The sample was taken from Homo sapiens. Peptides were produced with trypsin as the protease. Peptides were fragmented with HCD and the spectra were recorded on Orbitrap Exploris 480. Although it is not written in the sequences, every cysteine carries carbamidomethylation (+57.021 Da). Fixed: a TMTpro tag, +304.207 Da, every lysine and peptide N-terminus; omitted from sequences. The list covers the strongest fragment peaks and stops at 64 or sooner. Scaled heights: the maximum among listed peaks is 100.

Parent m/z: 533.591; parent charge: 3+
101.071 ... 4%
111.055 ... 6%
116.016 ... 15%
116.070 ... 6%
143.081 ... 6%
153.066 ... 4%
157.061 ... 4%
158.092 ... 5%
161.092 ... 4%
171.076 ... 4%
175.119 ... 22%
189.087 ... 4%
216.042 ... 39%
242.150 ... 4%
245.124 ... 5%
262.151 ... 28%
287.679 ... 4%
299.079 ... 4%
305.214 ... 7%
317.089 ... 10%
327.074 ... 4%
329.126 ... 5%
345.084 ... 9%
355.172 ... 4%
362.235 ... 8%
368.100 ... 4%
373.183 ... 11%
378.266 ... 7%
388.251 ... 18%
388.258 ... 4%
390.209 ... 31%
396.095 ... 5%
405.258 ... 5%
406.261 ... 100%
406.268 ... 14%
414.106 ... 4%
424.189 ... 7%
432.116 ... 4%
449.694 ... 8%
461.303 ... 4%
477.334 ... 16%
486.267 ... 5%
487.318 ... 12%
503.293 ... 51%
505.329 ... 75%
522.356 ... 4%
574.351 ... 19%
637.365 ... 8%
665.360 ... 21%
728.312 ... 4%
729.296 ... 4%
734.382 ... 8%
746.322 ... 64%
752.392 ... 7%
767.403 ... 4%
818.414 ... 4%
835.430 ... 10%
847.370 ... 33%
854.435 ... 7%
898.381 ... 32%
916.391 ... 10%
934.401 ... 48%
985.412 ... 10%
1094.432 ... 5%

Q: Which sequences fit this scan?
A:
1. TVCSTY(+79.97)LQSR	near certain, 99%

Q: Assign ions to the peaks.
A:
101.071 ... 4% imm. Q
111.055 ... 6% n/a
116.016 ... 15% n/a
116.070 ... 6% n/a
143.081 ... 6% n/a
153.066 ... 4% n/a
157.061 ... 4% n/a
158.092 ... 5% y1-NH3
161.092 ... 4% internal ST-CO
171.076 ... 4% internal ST-H2O
175.119 ... 22% y1
189.087 ... 4% internal ST
216.042 ... 39% imm. Y(ph)
242.150 ... 4% internal LQ
245.124 ... 5% y2-NH3
262.151 ... 28% y2
287.679 ... 4% n/a
299.079 ... 4% n/a
305.214 ... 7% intact tag
317.089 ... 10% internal TY(+79.97)-CO
327.074 ... 4% internal TY(+79.97)-H2O
329.126 ... 5% n/a
345.084 ... 9% internal TY(+79.97)
355.172 ... 4% n/a
362.235 ... 8% n/a
368.100 ... 4% n/a
373.183 ... 11% y3-NH3
378.266 ... 7% a1
388.251 ... 18% n/a
388.258 ... 4% n/a
390.209 ... 31% y3
396.095 ... 5% n/a
405.258 ... 5% n/a
406.261 ... 100% b1
406.268 ... 14% n/a
414.106 ... 4% internal STY(+79.97)-H2O
424.189 ... 7% y6++
432.116 ... 4% internal STY(+79.97)
449.694 ... 8% n/a
461.303 ... 4% n/a
477.334 ... 16% a2
486.267 ... 5% y4-NH3
487.318 ... 12% b2-H2O
503.293 ... 51% y4
505.329 ... 75% b2
522.356 ... 4% n/a
574.351 ... 19% n/a
637.365 ... 8% a3
665.360 ... 21% b3
728.312 ... 4% y5-H2O
729.296 ... 4% y5-NH3
734.382 ... 8% b4-H2O
746.322 ... 64% y5
752.392 ... 7% b4
767.403 ... 4% n/a
818.414 ... 4% n/a
835.430 ... 10% b5-H2O
847.370 ... 33% y6
854.435 ... 7% n/a
898.381 ... 32% n/a
916.391 ... 10% y7-H2O
934.401 ... 48% y7
985.412 ... 10% n/a
1094.432 ... 5% y8

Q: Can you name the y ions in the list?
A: y1, y2, y3, y4, y5, y6, y7 and y8.

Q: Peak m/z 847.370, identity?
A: For m/z 847.370, the assignment is y6: the last 6 residues (TYLQSR), charge 1+.

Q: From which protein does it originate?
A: Homeodomain-interacting protein kinase 3 (HIPK3, Q9H422), residues 354 to 363.